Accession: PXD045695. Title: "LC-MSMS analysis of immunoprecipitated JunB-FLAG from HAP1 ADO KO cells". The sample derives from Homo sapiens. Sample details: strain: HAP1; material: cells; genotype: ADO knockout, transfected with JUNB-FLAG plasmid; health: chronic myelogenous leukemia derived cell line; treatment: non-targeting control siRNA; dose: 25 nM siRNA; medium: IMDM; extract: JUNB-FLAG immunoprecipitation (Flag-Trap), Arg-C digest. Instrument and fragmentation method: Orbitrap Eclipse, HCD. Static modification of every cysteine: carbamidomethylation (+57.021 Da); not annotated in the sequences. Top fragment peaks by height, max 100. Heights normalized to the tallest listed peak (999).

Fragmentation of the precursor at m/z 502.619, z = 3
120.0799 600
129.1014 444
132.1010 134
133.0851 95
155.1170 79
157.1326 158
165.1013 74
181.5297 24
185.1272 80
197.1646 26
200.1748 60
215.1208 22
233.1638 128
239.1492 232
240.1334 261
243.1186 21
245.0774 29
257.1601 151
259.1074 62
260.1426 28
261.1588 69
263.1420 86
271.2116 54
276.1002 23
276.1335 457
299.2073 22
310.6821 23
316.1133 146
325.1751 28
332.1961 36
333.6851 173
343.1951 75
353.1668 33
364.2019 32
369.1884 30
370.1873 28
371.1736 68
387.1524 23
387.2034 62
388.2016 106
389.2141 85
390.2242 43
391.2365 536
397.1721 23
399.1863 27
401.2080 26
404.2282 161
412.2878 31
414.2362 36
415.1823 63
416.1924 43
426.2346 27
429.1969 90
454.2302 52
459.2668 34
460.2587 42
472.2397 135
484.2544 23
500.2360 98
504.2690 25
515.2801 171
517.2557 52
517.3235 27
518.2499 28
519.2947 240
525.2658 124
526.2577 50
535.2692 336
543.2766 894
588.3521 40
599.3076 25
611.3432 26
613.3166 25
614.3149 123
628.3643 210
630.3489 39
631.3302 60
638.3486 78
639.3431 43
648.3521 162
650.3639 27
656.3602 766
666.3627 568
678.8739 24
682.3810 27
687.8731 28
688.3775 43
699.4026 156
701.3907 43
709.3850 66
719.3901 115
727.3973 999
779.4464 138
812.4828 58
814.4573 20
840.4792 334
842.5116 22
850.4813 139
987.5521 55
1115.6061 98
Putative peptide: KVDEAIALFQKML
Confidence: 99%
Mods: none; Bonds covered: 10 of 12; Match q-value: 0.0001; From protein: Valine--tRNA ligase (VARS1, P26640); Residues whose order the peaks leave open: K1-D3
Matched peaks: b7 727.3973, b5 543.2766, b6 656.3602, F immonium 120.0799, y5 666.3627, y3 391.2365, FQ internal 276.1335, FQKM internal 535.2692, b8 840.4792, y4 519.2947, a6 628.3643, y5++ 333.6851, a5 515.2801, FQK internal 404.2282, AI-CO internal 157.1326, a7 699.4026, QK internal 257.1601, DEA internal 316.1133, y7 850.4813, y6 779.4464, b4 472.2397, y1 132.1010, LF-CO internal 233.1638, b5-H2O 525.2658, QKM internal 388.2016, b10 1115.6061, DEAI internal 429.1969, y2 263.1420, LFQ internal 389.2141, AI internal 185.1272, b6-H2O 638.3486, b3 343.1951, LF internal 261.1588, b7-H2O 709.3850, VDEA internal 415.1823, a2 200.1748, y11-NH3++ 631.3302, a8 812.4828, b9 987.5521, b4-H2O 454.2302, y6++ 390.2242, b12++ iso1 688.3775, ALF internal 332.1961, b7++ 364.2019, DE internal 245.0774, KM internal 260.1426, y5-NH3++ 325.1751, b12++ 687.8731, b12-H2O++ 678.8739